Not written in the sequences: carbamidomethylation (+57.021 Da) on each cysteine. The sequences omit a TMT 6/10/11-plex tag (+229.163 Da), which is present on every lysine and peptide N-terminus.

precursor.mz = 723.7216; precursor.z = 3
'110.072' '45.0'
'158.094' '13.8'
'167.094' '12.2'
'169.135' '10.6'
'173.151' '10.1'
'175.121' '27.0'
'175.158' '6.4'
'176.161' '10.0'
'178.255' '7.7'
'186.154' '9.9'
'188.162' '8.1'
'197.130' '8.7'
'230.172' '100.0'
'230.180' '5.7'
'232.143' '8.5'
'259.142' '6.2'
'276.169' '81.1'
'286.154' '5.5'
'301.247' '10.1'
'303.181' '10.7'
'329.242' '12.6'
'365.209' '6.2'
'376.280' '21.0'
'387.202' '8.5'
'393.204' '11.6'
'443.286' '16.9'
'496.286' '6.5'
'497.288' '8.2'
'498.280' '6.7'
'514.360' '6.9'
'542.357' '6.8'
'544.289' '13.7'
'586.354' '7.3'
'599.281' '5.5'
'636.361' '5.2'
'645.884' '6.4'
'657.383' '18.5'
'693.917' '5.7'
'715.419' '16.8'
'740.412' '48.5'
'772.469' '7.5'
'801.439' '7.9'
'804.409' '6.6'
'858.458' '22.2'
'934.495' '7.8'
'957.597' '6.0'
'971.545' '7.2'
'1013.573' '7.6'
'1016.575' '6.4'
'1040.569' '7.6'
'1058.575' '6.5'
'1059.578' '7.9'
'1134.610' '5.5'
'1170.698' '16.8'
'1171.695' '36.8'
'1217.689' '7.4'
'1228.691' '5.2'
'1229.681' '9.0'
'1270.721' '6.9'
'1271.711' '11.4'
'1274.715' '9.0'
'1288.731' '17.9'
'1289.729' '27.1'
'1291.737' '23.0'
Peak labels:
175.121  y1
303.181  y3
804.409  y8
329.242  b1
443.286  b2
542.357  b3
657.383  b4
801.439  b6
858.458  b7
971.545  b8
1058.575  b9
1228.691  b11
158.094  y1-NH3
286.154  y3-NH3
387.202  y4-NH3
544.289  y6-CH4SO
740.412  y8-CH4SO
934.495  y10-CH4SO
1134.610  y12-CH4SO
1040.569  b9-H2O
301.247  a1
514.360  a3
110.072  imm(H)
230.172  cleaved tag
1059.578  b9 iso1
Proposed sequence: VNVN(deam)GSGISLGHPVGM(ox)TGAR
Conf.: medium, 80%
Other possibilities: VNVN(deam)GSGISLGHP(ox)VGMTGAR [very low, 15%]
Positional isomers that this scan does not fully resolve.
Protein: Acetyl-CoA acetyltransferase (Dhaf_3545, B8FQA2)
Location: 337-356
Neutral mass: 2168.143 Da

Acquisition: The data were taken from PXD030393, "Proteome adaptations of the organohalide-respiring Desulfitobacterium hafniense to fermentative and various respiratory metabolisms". The sample derives from Desulfitobacterium hafniense DCB-2. Experimental condition: strain: DCB-2; material: cells; extract: OFF-Gel peptide fraction; fraction: 12. Digestion: trypsin. Acquired on Orbitrap Fusion Lumos with HCD.